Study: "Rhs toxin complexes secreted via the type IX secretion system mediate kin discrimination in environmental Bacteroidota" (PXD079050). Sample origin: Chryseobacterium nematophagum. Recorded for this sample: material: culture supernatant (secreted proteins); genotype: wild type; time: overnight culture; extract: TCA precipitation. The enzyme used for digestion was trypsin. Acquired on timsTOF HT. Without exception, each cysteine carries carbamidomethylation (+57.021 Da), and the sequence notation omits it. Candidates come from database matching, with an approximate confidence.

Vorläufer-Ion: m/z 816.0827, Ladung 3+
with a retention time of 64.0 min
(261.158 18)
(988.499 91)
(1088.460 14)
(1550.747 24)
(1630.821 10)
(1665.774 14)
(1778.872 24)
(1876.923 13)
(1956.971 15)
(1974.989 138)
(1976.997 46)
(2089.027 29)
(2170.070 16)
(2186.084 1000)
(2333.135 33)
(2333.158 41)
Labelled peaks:
261.16,b2
1088.46,y9
1550.75,y13
1665.77,y14
1778.87,y15
1956.97,y17-H2O
1974.99,y17
2089.03,y18
2186.08,y19
2333.16,y20
ID: LFPNPVIDILHVTNMTSEDYK [probable]
Formula: C111H172N26O34S | Calculated mass: 2445.2250 Da | Cleavages seen: 8 of 20 | Protein match: T9SS C-terminal target domain-containing protein (D1632_11050, A0A3M7LD22) | Peptide ends: one end was not made by the enzyme | Order not fixed by the main ion series: P5-V6, I9-V12, T13-K21